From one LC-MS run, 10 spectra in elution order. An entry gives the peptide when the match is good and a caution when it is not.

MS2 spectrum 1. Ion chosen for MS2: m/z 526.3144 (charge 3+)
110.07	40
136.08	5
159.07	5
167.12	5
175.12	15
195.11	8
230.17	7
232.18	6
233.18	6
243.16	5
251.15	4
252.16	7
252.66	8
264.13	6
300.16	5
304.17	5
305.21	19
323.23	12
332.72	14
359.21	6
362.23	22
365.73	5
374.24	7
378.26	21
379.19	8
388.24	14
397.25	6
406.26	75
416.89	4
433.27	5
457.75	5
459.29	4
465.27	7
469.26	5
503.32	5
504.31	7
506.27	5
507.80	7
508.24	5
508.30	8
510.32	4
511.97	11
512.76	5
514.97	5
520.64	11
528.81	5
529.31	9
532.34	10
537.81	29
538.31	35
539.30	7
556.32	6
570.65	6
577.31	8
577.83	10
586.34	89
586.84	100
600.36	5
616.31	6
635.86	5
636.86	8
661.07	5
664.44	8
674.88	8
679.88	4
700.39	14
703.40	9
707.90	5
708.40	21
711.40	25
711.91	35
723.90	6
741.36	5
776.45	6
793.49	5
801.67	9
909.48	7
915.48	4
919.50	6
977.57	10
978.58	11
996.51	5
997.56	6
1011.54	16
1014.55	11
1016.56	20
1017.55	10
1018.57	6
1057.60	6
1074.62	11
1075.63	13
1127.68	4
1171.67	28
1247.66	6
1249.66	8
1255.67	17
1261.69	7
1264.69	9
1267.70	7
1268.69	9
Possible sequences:
1. [TMTpro]-TPTTNAVHK[TMTpro] (tentative)
Annotated peaks: 110.07 = imm(H) | 300.16 = int. PTT | 305.21 = intact tag | 378.26 = a1 | 406.26 = b1 | 528.81 = y7-H2O^2+ | 537.81 = y7^2+ | 538.31 = y7^2+ 13C | 577.83 = y8-NH3^2+ | 586.34 = y8^2+ | 586.84 = y8^2+ 13C | 1057.60 = y7-NH3 | 1074.62 = y7 | 1075.63 = y7 13C | 1171.67 = y8

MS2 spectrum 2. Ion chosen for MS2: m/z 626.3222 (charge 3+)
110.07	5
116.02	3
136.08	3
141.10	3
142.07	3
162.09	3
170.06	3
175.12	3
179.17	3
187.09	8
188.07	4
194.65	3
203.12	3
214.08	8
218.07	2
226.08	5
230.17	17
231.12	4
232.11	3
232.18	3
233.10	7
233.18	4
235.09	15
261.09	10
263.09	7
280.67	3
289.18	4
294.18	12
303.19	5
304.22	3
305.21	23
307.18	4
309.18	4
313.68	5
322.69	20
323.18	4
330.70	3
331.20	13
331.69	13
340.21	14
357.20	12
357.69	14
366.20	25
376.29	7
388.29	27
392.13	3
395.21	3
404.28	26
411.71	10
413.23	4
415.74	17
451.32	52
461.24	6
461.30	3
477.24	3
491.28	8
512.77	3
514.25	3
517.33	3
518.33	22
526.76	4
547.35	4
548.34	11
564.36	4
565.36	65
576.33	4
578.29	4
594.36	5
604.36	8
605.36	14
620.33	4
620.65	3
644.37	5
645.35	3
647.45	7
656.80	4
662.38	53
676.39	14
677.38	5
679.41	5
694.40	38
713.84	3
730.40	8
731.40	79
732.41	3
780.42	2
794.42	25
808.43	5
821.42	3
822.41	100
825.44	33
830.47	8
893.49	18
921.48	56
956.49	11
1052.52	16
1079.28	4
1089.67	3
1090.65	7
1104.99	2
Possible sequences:
1. [TMTpro]-VNSGC[Carbamidomethyl]VMMENK[TMTpro] (confident)
Mass error: -2.9 ppm | Bond coverage: 10 of 10 | Protein: Microtubule-actin cross-linking factor 1, isoforms 1/2/3/4/5 (MACF1, Q9UPN3) | Location: 5112-5122 | Organism: Homo sapiens
Annotated peaks: 203.12 = int. VM-CO | 231.12 = int. VM | 233.10 = int. ME-CO | 235.09 = int. MM-CO | 261.09 = int. ME | 263.09 = int. MM | 305.21 = intact tag | 376.29 = a1 | 392.13 = int. MME | 404.28 = b1 | 413.23 = y4^2+ | 451.32 = y1 | 518.33 = b2 | 547.35 = y2-H2O | 548.34 = y2-NH3 | 565.36 = y2 | 605.36 = b3 | 620.33 = parent-H2O^3+ | 620.65 = parent-NH3^3+ | 644.37 = b4-H2O | 645.35 = b4-NH3 | 662.38 = b4 | 676.39 = y3-H2O | 677.38 = y3-NH3 | 694.40 = y3 | 794.42 = a5 | 808.43 = y4-NH3 | 822.41 = b5 | 825.44 = y4 | 893.49 = a6 | 921.48 = b6 | 956.49 = y5 | 1052.52 = b7

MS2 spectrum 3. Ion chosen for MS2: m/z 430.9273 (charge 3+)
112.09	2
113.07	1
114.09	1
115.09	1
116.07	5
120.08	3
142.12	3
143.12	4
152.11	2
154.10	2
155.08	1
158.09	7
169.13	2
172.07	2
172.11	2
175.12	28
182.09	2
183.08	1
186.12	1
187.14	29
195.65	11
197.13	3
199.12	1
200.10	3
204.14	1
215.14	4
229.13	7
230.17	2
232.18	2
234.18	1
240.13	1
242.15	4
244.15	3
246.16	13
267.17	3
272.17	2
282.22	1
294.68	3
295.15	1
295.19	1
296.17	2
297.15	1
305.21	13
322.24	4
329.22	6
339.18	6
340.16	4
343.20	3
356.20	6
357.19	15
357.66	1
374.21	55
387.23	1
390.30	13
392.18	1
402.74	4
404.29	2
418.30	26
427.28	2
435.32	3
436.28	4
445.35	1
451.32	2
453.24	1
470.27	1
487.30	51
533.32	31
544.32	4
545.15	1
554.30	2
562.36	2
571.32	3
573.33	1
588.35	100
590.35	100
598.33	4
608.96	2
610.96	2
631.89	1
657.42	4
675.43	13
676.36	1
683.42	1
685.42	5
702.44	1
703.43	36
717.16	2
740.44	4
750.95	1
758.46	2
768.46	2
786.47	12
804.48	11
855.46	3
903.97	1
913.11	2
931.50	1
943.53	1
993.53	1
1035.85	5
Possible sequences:
1. [TMTpro]-IDGITIQAR (confident)
Mass error: -2.1 ppm | Bond coverage: 8 of 8 | Protein: Spectrin alpha chain, non-erythrocytic 1 (SPTAN1, Q13813) | Location: 734-742 | Organism: Homo sapiens
Annotated peaks: 112.09 = imm(R-NH3) | 158.09 = y1-NH3 | 172.11 = int. QA-CO | 175.12 = y1 | 187.14 = int. IT-CO | 197.13 = int. IT-H2O | 200.10 = int. QA | 215.14 = int. IT | 229.13 = y2-NH3 | 242.15 = int. IQ | 244.15 = y4^2+ | 246.16 = y2 | 294.68 = y5^2+ | 305.21 = intact tag | 343.20 = int. TIQ | 356.20 = y3-H2O | 357.19 = y3-NH3 | 374.21 = y3 | 390.30 = a1 | 418.30 = b1 | 470.27 = y4-NH3 | 487.30 = y4 | 533.32 = b2 | 562.36 = a3 | 571.32 = y5-NH3 | 588.35 = y5 | 590.35 = b3 | 675.43 = a4 | 683.42 = y6-H2O | 685.42 = b4-H2O | 703.43 = b4 | 740.44 = y7-H2O | 758.46 = y7 | 786.47 = b5-H2O | 804.48 = b5 | 855.46 = y8-H2O

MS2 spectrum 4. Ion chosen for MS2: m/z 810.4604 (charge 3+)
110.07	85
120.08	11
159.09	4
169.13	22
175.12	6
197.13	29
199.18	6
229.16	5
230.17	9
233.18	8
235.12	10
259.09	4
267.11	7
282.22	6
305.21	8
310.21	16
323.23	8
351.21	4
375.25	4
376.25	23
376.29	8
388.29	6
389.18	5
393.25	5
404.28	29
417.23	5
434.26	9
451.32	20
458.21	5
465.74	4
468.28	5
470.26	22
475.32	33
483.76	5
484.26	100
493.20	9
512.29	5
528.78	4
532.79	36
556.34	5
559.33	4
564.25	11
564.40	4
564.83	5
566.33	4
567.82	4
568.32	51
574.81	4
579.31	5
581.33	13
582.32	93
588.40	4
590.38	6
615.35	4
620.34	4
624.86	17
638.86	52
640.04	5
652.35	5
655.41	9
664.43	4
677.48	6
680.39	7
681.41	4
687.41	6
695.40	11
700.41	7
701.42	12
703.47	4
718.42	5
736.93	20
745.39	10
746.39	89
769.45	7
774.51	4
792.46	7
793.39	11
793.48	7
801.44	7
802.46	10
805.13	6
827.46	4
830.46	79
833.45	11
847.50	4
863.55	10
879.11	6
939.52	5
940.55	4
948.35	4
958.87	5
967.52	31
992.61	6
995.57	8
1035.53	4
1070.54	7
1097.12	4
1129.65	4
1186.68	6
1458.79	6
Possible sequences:
1. [TMTpro]-APM[Oxidation]VNPTLGVHEADLLK[TMTpro] (fairly confident)
Mass error: -2.1 ppm | Bond coverage: 8 of 16 | Protein: NAD(P) transhydrogenase, mitochondrial (NNT, Q13423) | Location: 130-146 | Organism: Homo sapiens
Annotated peaks: 110.07 = imm(H) | 305.21 = intact tag | 376.25 = b1 | 451.32 = y1 | 556.34 = b3-CH4SO | 564.40 = y2 | 620.34 = b3 | 655.41 = b4-CH4SO | 677.48 = y3 | 769.45 = b5-CH4SO | 774.51 = y4-H2O | 833.45 = b5 | 863.55 = y5 | 1129.65 = y7

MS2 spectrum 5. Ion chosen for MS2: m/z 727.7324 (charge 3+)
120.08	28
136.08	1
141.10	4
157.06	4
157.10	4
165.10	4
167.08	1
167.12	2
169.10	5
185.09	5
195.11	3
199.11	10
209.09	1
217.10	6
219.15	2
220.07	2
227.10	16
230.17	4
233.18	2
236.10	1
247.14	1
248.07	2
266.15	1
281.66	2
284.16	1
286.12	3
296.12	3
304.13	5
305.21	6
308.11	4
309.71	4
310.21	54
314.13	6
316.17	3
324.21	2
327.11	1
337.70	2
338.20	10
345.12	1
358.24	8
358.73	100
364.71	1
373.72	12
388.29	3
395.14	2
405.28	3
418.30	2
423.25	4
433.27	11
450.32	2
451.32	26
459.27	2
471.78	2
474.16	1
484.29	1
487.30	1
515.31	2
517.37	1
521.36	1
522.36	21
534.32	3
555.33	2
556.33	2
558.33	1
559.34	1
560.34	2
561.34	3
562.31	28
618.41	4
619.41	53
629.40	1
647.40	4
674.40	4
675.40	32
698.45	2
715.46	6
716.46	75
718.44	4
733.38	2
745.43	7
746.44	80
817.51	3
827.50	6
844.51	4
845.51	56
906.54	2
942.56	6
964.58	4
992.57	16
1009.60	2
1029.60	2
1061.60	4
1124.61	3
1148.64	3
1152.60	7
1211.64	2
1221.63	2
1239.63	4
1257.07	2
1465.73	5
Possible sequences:
1. [TMTpro]-QELAVFC[Carbamidomethyl]SPEPPAK[TMTpro] (confident)
Mass error: -2.0 ppm | Bond coverage: 13 of 13 | Protein: Talin-1 (TLN1, Q9Y490) | Location: 2155-2168 | Organism: Homo sapiens
Annotated peaks: 120.08 = imm(F) | 141.10 = int. PA-CO | 157.10 = int. SP-CO | 167.08 = int. SP-H2O | 167.12 = int. PP-CO | 169.10 = int. PA | 185.09 = int. SP | 195.11 = int. PP | 199.11 = int. PE-CO | 209.09 = int. PE-H2O | 219.15 = int. VF-CO | 220.07 = int. C[Carbamidomethyl]S-CO | 227.10 = int. PE | 247.14 = int. VF | 248.07 = int. C[Carbamidomethyl]S | 266.15 = int. PPA | 296.12 = int. SPE-H2O | 305.21 = intact tag | 308.11 = int. FC[Carbamidomethyl] | 310.21 = y3^2+ | 314.13 = int. SPE | 327.11 = int. C[Carbamidomethyl]SP-H2O | 345.12 = int. C[Carbamidomethyl]SP | 358.73 = y4^2+ | 395.14 = int. FC[Carbamidomethyl]S | 405.28 = a1 | 423.25 = y5^2+ | 433.27 = b1 | 451.32 = y1 | 471.78 = y6^2+ | 474.16 = int. C[Carbamidomethyl]SPE | 522.36 = y2 | 534.32 = a2 | 562.31 = b2 | 619.41 = y3 | 647.40 = a3 | 675.40 = b3 | 698.45 = y4-H2O | 716.46 = y4 | 718.44 = a4 | 746.44 = b4 | 817.51 = a5 | 827.50 = b5-H2O | 845.51 = b5 | 942.56 = y6 | 964.58 = a6 | 992.57 = b6 | 1029.60 = y7 | 1124.61 = a7 | 1152.60 = b7 | 1211.64 = a8 | 1221.63 = b8-H2O | 1239.63 = b8 | 1465.73 = b10

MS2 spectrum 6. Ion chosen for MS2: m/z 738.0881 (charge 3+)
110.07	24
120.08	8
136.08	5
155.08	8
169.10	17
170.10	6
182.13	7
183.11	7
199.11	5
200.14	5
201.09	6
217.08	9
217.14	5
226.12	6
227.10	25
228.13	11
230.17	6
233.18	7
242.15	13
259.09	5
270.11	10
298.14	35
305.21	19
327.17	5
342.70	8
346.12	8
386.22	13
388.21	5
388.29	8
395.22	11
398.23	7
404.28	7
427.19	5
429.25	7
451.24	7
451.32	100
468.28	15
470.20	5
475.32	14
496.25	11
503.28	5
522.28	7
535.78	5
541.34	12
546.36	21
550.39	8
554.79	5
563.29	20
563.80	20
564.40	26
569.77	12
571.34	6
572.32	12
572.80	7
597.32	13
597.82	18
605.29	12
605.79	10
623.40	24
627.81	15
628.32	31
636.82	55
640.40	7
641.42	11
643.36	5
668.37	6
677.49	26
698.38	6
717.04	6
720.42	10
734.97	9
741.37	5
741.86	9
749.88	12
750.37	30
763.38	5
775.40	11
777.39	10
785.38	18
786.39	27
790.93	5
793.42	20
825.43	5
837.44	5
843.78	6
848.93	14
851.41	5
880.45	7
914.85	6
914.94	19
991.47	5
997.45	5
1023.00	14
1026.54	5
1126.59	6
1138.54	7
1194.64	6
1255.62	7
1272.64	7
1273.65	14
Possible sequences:
1. [TMTpro]-AVASC[Carbamidomethyl]SEEAVQVLLK[TMTpro] (confident)
Mass error: -0.2 ppm | Bond coverage: 8 of 14 | Protein: Serine/threonine-protein phosphatase 6 regulatory ankyrin repeat subunit A (ANKRD28, O15084) | Location: 81-95 | Organism: Homo sapiens
Annotated peaks: 305.21 = intact tag | 451.32 = y1 | 475.32 = b2 | 546.36 = b3 | 564.40 = y2 | 677.49 = y3 | 775.40 = b5-H2O | 793.42 = b5 | 880.45 = b6 | 991.47 = b7-H2O | 1138.54 = b8

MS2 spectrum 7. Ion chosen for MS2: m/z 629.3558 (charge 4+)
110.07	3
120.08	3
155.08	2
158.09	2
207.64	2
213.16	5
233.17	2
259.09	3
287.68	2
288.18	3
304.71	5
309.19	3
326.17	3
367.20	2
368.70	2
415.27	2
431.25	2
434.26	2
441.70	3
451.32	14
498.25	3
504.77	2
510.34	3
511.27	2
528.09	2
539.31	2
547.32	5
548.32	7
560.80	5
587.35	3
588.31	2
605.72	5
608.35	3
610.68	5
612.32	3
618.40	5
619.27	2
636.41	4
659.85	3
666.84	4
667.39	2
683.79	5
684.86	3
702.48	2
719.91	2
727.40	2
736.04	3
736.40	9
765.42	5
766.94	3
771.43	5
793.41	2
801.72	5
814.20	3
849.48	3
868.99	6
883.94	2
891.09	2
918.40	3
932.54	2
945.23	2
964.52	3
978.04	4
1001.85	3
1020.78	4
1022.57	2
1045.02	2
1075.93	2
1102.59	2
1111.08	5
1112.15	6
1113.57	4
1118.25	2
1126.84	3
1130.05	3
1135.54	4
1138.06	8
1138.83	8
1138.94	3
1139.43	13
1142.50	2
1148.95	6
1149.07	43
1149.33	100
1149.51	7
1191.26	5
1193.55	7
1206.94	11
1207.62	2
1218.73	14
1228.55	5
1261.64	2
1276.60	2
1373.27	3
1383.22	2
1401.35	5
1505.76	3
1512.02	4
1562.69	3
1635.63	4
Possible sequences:
1. [TMTpro]-IC[Carbamidomethyl]SALDGVETLAITESVK[TMTpro] (fairly confident)
Mass error: +1.3 ppm | Bond coverage: 5 of 17 | Protein: Phosphatidylinositol 4-phosphate 3-kinase C2 domain-containing subunit alpha (PIK3C2A, O00443) | Location: 584-601 | Organism: Homo sapiens
Annotated peaks: 434.26 = y5^2+ | 451.32 = y1 | 736.40 = b4 | 766.94 = y12-H2O^2+ | 849.48 = b5 | 964.52 = b6 | 1102.59 = b8-H2O

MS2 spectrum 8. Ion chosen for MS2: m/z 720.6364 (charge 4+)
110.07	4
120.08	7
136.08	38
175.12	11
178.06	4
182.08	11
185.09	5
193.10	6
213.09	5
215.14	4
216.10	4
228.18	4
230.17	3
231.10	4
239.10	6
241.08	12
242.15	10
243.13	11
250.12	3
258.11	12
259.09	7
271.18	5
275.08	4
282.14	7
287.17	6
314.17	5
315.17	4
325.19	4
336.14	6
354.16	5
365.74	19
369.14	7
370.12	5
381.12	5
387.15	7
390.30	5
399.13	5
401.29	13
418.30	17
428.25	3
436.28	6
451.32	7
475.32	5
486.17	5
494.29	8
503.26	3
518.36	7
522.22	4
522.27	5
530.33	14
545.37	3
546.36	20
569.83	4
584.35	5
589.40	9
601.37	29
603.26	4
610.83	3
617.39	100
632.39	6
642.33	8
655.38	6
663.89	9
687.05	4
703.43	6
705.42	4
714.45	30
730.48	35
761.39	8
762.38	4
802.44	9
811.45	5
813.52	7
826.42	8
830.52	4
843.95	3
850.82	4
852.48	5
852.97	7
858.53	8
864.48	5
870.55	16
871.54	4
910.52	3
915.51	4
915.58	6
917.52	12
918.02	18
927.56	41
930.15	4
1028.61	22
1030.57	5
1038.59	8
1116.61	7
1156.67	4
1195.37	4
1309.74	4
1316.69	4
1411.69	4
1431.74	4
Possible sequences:
1. [TMTpro]-IGAAIQEELGYNC[Carbamidomethyl]QTGGVIAEILR (confident)
Mass error: -0.6 ppm | Bond coverage: 17 of 23 | Protein: Nucleolar protein 56 (NOP56, O00567) | Location: 100-123 | Organism: Homo sapiens
Annotated peaks: 136.08 = imm(Y) | 175.12 = y1 | 215.14 = int. EL-CO | 216.10 = int. TGG | 231.10 = int. EE-CO | 241.08 = int. EE-H2O | 242.15 = int. IQ | 243.13 = int. EL | 258.11 = int. QE | 259.09 = int. EE | 271.18 = y2-NH3 | 275.08 = int. NC[Carbamidomethyl] | 314.17 = int. IAE | 315.17 = int. TGGV | 369.14 = int. QEE-H2O | 387.15 = int. QEE | 390.30 = a1 | 401.29 = y3 | 418.30 = b1 | 475.32 = b2 | 518.36 = a3 | 530.33 = y4 | 546.36 = b3 | 569.83 = y11-H2O^2+ | 584.35 = y5-NH3 | 589.40 = a4 | 601.37 = y5 | 617.39 = b4 | 714.45 = y6 | 730.48 = b5 | 813.52 = y7 | 858.53 = b6 | 927.56 = y9 | 1028.61 = y10 | 1116.61 = b8 | 1156.67 = y11 | 1316.69 = y12

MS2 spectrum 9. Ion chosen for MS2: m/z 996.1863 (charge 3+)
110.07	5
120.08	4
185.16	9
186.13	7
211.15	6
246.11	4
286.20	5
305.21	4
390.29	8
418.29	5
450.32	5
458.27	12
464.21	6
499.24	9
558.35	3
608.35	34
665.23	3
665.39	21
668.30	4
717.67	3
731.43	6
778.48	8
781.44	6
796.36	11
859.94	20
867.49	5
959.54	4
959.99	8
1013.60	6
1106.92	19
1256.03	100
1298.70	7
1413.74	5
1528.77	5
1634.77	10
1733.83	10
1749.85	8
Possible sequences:
1. [TMTpro]-FGGVLHLSDLDDDGLDEIIMAAPLR (fairly confident)
Mass error: -2.4 ppm | Bond coverage: 7 of 24 | Protein: Phosphatidylinositol-glycan-specific phospholipase D (GPLD1, P80108) | Location: 718-742 | Organism: Homo sapiens
Annotated peaks: 110.07 = imm(H) | 120.08 = imm(F) | 305.21 = intact tag | 458.27 = b6^2+ | 665.39 = b4 | 778.48 = b5 | 1013.60 = y9 | 1298.70 = y12 | 1413.74 = y13 | 1528.77 = y14

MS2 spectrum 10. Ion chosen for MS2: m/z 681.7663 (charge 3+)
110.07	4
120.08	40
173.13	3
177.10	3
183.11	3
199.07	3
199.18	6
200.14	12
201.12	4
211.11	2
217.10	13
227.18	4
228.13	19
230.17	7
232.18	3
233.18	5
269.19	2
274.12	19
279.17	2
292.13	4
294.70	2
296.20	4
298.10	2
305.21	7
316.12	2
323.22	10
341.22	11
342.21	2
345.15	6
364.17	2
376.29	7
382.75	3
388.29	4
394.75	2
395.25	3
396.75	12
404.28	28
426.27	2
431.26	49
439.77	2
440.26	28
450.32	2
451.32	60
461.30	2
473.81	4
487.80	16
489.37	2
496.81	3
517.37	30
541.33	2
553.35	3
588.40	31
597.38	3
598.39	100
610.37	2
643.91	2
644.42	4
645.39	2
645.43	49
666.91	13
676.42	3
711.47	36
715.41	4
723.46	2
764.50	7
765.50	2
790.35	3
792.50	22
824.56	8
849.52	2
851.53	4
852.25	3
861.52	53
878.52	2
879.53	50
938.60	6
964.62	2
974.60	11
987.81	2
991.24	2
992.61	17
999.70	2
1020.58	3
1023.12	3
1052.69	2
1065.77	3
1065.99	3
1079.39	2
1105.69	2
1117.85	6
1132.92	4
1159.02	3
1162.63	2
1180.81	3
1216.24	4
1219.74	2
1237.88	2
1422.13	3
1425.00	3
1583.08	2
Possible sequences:
1. [TMTpro]-VIAGFSLLNLLFK[TMTpro] (confident)
Mass error: -0.9 ppm | Bond coverage: 12 of 12 | Protein: Synaptic vesicle membrane protein VAT-1 homolog-like (VAT1L, Q9HCJ6) | Location: 312-324 | Organism: Homo sapiens
Annotated peaks: 120.08 = imm(F) | 173.13 = int. SL-CO | 183.11 = int. SL-H2O | 199.18 = int. LL-CO | 200.14 = int. LN-CO | 201.12 = int. SL | 227.18 = int. LL | 228.13 = int. LN | 274.12 = int. GFS-H2O | 292.13 = int. GFS | 305.21 = intact tag | 341.22 = int. LLN | 376.29 = a1 | 404.28 = b1 | 451.32 = y1 | 489.37 = a2 | 517.37 = b2 | 588.40 = b3 | 598.39 = y2 | 645.43 = b4 | 711.47 = y3 | 764.50 = a5 | 792.50 = b5 | 824.56 = y4 | 851.53 = a6 | 861.52 = b6-H2O | 879.53 = b6 | 938.60 = y5 | 964.62 = a7 | 974.60 = b7-H2O | 992.61 = b7 | 1105.69 = b8 | 1219.74 = b9

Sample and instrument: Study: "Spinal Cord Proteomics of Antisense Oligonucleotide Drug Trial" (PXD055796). Sample from Homo sapiens. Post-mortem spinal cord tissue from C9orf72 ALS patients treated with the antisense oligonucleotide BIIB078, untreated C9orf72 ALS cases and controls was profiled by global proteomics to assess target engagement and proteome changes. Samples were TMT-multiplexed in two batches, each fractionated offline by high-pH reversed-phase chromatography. Sample conditions: run type: fraction series; material: spinal cord tissue; extract: high-pH reversed-phase peptide fraction; fraction: 87. The digesting enzyme was trypsin. Spectra were acquired by HCD fragmentation; the instrument was Orbitrap Astral.